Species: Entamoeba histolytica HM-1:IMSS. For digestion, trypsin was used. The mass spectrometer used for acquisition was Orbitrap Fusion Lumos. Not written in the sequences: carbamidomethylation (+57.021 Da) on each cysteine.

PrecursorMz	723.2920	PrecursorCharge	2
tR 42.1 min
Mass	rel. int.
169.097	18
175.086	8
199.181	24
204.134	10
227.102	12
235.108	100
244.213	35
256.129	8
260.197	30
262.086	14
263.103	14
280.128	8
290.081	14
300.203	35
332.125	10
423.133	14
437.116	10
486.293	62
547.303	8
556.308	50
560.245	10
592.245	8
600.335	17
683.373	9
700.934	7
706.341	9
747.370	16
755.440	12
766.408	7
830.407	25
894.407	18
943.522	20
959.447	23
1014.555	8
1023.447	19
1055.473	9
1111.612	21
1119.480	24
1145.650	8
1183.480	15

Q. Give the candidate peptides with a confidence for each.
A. DFCEM[+15.9949]M[+15.9949]NPEIK
Chance of being right: 0.99

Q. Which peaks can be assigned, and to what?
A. a2 at 235.108, y4 at 486.293, y2 at 260.197, y7-CH4SO at 830.407, y9-CH4SO at 1119.480, y8-CH4SO at 959.447, y8 at 1023.447, y7 at 894.407, y5 at 600.335, y6 at 747.370, y9 at 1183.480, b2 at 263.103, int M[+15.9949]N at 262.086, int CE at 290.081, b3 at 423.133, int PE at 227.102, int CEM[+15.9949] at 437.116, y9-CH4SO^2 at 560.245, y6-CH4SO at 683.373, y9^2 at 592.245

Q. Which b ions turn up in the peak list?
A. b2 and b3.

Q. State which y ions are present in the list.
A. y2, y4, y5, y6, y7, y8 and y9.

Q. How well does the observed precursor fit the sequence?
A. The mass error is +1.5 ppm, as the calculated m/z is 723.2909.